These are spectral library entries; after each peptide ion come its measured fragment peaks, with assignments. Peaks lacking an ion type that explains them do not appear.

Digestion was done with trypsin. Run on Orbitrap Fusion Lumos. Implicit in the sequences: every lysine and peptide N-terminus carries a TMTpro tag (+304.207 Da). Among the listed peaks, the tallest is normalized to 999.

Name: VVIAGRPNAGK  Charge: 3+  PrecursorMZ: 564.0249
1286.780 (177) = y10
1187.712 (176) = y9
1074.629 (204) = y8
1057.593 (123) = y8-NH3
883.571 (193) = b6-NH3
790.472 (781) = y5
693.425 (299) = y4
687.466 (119) = b4
676.400 (102) = y4-NH3
643.894 (587) = y10²⁺
616.433 (579) = b3
594.362 (188) = y9²⁺
579.376 (442) = y3
537.819 (123) = y8²⁺
508.339 (404) = y2
503.350 (697) = b2
451.321 (422) = y1
450.800 (331) = b6²⁺
404.282 (999) = b1
395.740 (325) = y5²⁺
387.228 (99) = y5-NH3²⁺
376.288 (348) = a1
305.214 (282) = intact tag
Conf.: near certain

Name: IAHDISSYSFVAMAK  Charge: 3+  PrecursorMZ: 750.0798
854.500 (137) = b5
823.501 (177) = y5
741.420 (142) = b4
724.432 (400) = y4
713.365 (97) = b10²⁺
704.363 (196) = b10-H2O²⁺
653.396 (225) = y3
639.836 (276) = b9²⁺
630.828 (999) = b9-H2O²⁺
626.385 (120) = b3
587.313 (268) = b8-H2O²⁺
522.354 (512) = y2
505.780 (381) = b7-H2O²⁺
489.336 (145) = b2
471.269 (222) = b6²⁺
462.266 (188) = b6-H2O²⁺
451.320 (699) = y1
427.755 (337) = b5²⁺
418.297 (178) = b1
390.303 (111) = a1
371.212 (785) = b4²⁺
313.700 (116) = b3²⁺
Conf.: near certain

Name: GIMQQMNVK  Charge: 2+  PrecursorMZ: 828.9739
1295.713 (72) = y8
1206.625 (458) = b8
1182.627 (296) = y7
1178.634 (91) = a8
1165.602 (61) = y7-NH3
1107.558 (627) = b7
1090.541 (64) = b7-NH3
1079.557 (137) = a7
1051.587 (221) = y6
1034.568 (121) = y6-NH3
993.515 (424) = b6
965.524 (113) = a6
923.530 (308) = y5
906.503 (127) = y5-NH3
862.476 (711) = b5
834.482 (101) = a5
820.461 (470) = precursor-NH3²⁺
819.967 (81) = precursor-H2O²⁺
795.471 (526) = y4
734.418 (538) = b4
706.423 (111) = a4
664.430 (453) = y3
606.359 (607) = b3
578.364 (80) = a3
550.387 (369) = y2
475.319 (675) = b2
451.319 (999) = y1
447.324 (297) = a2
362.235 (486) = b1
334.241 (42) = a1
305.213 (206) = intact tag
Conf.: near certain